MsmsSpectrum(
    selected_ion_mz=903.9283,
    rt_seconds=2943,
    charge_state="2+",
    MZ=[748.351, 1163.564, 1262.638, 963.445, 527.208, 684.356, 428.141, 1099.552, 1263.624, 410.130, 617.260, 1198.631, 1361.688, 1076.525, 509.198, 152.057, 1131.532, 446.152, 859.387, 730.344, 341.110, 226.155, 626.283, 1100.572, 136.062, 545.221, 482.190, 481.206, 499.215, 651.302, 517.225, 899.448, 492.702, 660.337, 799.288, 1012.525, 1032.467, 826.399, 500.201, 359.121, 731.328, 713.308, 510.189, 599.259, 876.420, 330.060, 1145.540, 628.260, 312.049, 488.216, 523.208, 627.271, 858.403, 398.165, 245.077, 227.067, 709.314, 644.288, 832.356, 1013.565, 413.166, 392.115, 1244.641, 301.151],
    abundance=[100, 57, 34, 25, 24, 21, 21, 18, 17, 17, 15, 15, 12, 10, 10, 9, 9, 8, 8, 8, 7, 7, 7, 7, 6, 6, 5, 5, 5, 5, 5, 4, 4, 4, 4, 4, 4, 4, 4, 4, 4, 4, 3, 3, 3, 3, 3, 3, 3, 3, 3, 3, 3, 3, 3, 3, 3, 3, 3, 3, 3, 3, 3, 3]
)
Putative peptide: EDNSVVSLSQPKM(+15.99)DEL 99%
Precursor error: +3.7 ppm; Explained intensity: 73%; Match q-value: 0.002; Source protein: Transitional endoplasmic reticulum ATPase (VCP, P55072); Protein positions: 34-49; Observed mass: 1805.842 Da; Residues the ladder does not order: E1-D2, M13-L16
Fragment assignments: 523.21 = y4; 651.30 = y5 +K; 748.35 = y6 +P; 876.42 = y7 +Q; 963.45 = y8 +S; 1076.53 = y9 +L; 1163.56 = y10 +S; 1262.64 = y11 +V; 1361.69 = y12 +V; 245.08 = b2 +ED; 359.12 = b3 +N; 446.15 = b4 +S; 545.22 = b5 +V; 644.29 = b6 +V; 731.33 = b7 +S; 684.36 = y6-CH4SO; 730.34 = y6-H2O; 858.40 = y7-H2O; 859.39 = y7-NH3; 899.45 = y8-CH4SO; 1145.54 = y10-H2O; 1198.63 = y11-CH4SO; 227.07 = b2-H2O; 341.11 = b3-H2O; 428.14 = b4-H2O; 527.21 = b5-H2O; 626.28 = b6-H2O; 713.31 = b7-H2O; 826.40 = b8-H2O; 517.23 = a5; 226.16 = int PK; 301.15 = int NSV; 392.12 = int M(+15.99)DE; 488.22 = int PKM(+15.99)D; 617.26 = int PKM(+15.99)DE

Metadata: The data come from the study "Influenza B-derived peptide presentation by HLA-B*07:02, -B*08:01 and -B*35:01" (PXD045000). Source organism: Homo sapiens. Conditions of this sample: strain: C1R.B*35:01; material: B-lymphoblastoid cells; genotype: transfected with HLA-B*35:01; treatment: uninfected; extract: HLA class I peptides immunopurified with W6/32 antibody; fraction: pool 2. Note that the peptides were measured with no protease digestion. Data acquired on Q Exactive.